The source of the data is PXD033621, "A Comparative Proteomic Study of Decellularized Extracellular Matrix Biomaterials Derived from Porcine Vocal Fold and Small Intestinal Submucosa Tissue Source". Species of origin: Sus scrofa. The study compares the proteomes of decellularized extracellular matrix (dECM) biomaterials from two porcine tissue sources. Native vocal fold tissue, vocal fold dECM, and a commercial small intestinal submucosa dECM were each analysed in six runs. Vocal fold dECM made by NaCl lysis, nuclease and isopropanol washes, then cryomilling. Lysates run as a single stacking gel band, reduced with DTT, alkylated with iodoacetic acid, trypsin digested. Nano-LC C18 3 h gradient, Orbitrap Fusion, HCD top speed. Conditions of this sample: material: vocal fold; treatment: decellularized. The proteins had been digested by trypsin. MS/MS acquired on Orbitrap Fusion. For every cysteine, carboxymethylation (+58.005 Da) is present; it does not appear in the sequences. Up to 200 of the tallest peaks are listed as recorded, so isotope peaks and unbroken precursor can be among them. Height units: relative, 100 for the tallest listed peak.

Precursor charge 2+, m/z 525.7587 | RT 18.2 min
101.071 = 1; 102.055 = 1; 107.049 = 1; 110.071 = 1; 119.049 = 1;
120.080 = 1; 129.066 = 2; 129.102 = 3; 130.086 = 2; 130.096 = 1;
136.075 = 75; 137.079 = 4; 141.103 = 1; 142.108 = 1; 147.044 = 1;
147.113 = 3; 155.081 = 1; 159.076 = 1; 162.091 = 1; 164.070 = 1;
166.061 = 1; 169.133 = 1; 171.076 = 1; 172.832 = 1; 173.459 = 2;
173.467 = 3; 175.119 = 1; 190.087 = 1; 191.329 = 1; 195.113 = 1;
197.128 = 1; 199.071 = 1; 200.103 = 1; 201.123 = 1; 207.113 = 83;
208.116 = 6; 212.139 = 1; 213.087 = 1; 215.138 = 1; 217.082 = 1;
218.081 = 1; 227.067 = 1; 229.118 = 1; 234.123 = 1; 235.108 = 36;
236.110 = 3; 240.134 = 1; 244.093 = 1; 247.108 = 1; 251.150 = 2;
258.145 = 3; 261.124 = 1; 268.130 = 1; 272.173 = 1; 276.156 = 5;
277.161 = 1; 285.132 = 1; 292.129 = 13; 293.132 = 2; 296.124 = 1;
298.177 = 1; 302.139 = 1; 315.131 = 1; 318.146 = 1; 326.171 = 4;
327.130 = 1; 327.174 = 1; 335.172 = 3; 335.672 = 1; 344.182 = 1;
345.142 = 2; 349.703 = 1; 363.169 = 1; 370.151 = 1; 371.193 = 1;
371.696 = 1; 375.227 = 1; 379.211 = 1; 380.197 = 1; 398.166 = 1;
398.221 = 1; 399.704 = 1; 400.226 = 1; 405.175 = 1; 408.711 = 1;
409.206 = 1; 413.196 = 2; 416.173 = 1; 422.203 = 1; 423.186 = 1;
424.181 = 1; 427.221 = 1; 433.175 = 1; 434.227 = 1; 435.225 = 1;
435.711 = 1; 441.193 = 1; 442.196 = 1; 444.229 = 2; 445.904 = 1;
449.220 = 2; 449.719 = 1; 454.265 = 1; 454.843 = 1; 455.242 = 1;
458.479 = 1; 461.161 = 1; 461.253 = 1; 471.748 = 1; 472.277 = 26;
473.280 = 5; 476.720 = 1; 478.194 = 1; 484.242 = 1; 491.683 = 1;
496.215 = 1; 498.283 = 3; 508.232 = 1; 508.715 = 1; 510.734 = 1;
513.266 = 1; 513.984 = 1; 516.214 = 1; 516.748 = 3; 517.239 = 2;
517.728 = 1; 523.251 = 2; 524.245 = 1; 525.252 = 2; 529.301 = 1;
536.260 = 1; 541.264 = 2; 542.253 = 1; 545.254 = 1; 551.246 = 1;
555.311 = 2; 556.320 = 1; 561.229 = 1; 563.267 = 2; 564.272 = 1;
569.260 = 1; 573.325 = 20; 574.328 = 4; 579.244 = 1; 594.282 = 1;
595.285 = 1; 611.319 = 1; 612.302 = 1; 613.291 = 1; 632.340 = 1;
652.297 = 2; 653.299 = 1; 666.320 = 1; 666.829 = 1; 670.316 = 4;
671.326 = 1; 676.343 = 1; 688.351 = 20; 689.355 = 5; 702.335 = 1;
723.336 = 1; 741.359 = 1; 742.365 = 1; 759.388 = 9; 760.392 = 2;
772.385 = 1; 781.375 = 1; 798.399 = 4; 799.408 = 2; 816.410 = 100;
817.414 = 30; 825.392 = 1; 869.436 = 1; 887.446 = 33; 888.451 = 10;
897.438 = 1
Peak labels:
- 147.113: y1
- 276.156: y2
- 375.227: y3
- 472.277: y4
- 573.325: y5
- 688.351: y6
- 759.388: y7
- 380.197: y7 2+
- 816.410: y8
- 408.711: y8 2+
- 887.446: y9
- 444.229: y9 2+
- 235.108: b2
- 292.129: b3
- 363.169: b4
- 478.194: b5
- 579.244: b6
- 129.102: y1-H2O
- 130.086: y1-NH3
- 258.145: y2-H2O
- 454.265: y4-H2O
- 555.311: y5-H2O
- 371.193: y7-H2O 2+
- 798.399: y8-H2O
- 399.704: y8-H2O 2+
- 869.436: y9-H2O
- 435.711: y9-NH3 2+
- 561.229: b6-H2O
- 207.113: a2
- 335.172: a4
- 551.246: a6
- 101.071: AG-CO internal
- 129.066: AG internal
- 169.133: PV-CO internal
- 197.128: PV internal
- 199.071: DT-H2O internal
- 200.103: AGA internal
- 201.123: VE-CO internal
- 217.082: DT internal
- 229.118: VE internal
- 244.093: GAD internal
- 298.177: TPV internal
- 315.131: AGAD internal
- 326.171: PVE internal
- 345.142: GADT internal
- 427.221: TPVE internal
- 102.055: imm(E)
- 136.075: imm(Y)
- 137.079: imm(Y) iso1
- 208.116: a2 iso1
- 236.110: b2 iso1
- 277.161: y2 iso1
- 293.132: b3 iso1
- 327.174: PVE internal iso1
- 371.696: y7-H2O 2+ iso1
- 473.280: y4 iso1
- 574.328: y5 iso1
- 689.355: y6 iso1
- 760.392: y7 iso1
- 799.408: y8-H2O iso1
- 817.414: y8 iso1
- 888.451: y9 iso1
Rank 1: YAGADTPVEK
Posterior probability: 99%
PTMs: none; Formula: C46H71N11O17; Theoretical neutral mass: 1049.5029 Da; Precursor mass error: -0.1 ppm; Bond coverage: 9 of 9; Measured neutral mass: 1049.503 Da; Order taken from the database: none